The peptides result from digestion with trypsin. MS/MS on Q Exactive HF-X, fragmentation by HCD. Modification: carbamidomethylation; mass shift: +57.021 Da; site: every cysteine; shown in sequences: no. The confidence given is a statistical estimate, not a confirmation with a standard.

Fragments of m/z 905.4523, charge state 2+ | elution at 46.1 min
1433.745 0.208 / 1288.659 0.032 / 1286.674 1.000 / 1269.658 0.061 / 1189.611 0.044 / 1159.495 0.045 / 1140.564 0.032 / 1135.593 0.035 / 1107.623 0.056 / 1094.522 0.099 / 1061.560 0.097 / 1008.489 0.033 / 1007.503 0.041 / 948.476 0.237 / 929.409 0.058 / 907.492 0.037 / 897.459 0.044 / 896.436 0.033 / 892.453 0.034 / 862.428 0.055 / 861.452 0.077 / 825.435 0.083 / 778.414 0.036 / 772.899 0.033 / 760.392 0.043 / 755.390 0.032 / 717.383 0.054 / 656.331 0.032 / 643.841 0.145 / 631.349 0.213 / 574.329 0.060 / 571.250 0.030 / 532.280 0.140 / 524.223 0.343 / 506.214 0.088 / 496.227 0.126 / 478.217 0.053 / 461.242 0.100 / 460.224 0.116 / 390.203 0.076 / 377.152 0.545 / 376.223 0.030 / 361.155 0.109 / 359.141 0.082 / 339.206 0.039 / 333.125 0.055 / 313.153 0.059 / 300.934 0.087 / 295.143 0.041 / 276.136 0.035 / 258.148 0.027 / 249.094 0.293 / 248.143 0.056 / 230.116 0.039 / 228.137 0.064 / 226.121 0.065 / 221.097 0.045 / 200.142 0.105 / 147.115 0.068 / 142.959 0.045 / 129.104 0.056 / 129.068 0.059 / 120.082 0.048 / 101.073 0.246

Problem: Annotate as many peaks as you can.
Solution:
ion	m/z
y1 +K	147.115
y3 +NE	390.203
y4 +A	461.242
y5 +A	532.280
y6 +V	631.349
y7 +E	760.392
y9 +ST	948.476
y10 +L	1061.560
y11 +Q	1189.611
y12 +P	1286.674
y12²⁺	643.841
y13 +F	1433.745
y13²⁺	717.383
b2 +M[+15.9949]T	249.094
b3 +Q	377.152
b4 +F	524.223
b7 +PQL	862.428
y1-H2O	129.104
y2-H2O	258.148
y12-NH3	1269.658
y14-NH3²⁺	772.899
b3-CH4SO	313.153
b3-H2O	359.141
b4-CH4SO	460.224
b4-H2O	506.214
a2	221.097
a4	496.227
precursor-H2O²⁺	896.436
int PQ	226.121
int TQ	230.116
int QF-CO	248.143
int QF	276.136
int PQL	339.206
int PQLSTE	656.331
imm Q	101.073
imm F	120.082

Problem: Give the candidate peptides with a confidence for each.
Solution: M[+15.9949]TQFPQLSTEVAANEK
Certainty: near certain, 99%
Next best: nothing close

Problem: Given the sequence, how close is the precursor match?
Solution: Computed m/z 905.4380, giving +15.8 ppm error.

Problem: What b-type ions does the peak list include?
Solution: b2, b3, b4 and b7.

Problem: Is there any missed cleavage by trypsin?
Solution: It has none.